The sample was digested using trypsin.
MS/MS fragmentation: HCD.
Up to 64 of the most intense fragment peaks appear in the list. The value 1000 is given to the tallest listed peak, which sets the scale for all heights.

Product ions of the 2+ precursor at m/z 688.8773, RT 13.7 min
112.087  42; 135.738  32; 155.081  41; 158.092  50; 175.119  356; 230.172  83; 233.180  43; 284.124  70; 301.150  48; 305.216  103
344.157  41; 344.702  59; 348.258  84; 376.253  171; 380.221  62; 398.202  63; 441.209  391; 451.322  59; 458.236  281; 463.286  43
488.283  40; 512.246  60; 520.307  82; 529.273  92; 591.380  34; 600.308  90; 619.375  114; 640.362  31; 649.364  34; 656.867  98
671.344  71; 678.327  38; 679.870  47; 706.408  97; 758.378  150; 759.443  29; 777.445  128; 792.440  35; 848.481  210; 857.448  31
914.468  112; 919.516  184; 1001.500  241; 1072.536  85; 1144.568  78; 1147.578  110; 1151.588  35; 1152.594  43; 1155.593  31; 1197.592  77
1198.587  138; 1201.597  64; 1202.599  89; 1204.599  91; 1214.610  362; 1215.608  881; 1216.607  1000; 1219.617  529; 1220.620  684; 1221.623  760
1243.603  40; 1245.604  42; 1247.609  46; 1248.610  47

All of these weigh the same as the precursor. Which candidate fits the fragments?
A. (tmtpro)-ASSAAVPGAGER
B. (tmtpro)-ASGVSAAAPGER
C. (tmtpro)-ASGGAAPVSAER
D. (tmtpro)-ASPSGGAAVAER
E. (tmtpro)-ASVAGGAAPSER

Choice B, (tmtpro)-ASGVSAAAPGER. Ion types: b and y; matched: 5 for A, 17 for B, 7 for C, 5 for D and 5 for E.

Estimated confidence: 0.99
Marked peaks:
immonium R-NH3: 112.09
y1-NH3: 158.09
y1: 175.12
int PGE: 284.12
int SAAA: 301.15
tag ion: 305.22
y3-NH3: 344.16
a1: 348.26
b1: 376.25
y4-NH3: 441.21
y4: 458.24
b2: 463.29
y5-NH3: 512.25
b3: 520.31
y5: 529.27
a4: 591.38
y6: 600.31
b4: 619.38
y7: 671.34
prec-H2O++: 679.87
b5: 706.41
y8: 758.38
b6: 777.45
b7: 848.48
y9: 857.45
y10: 914.47
b8: 919.52
y11: 1001.50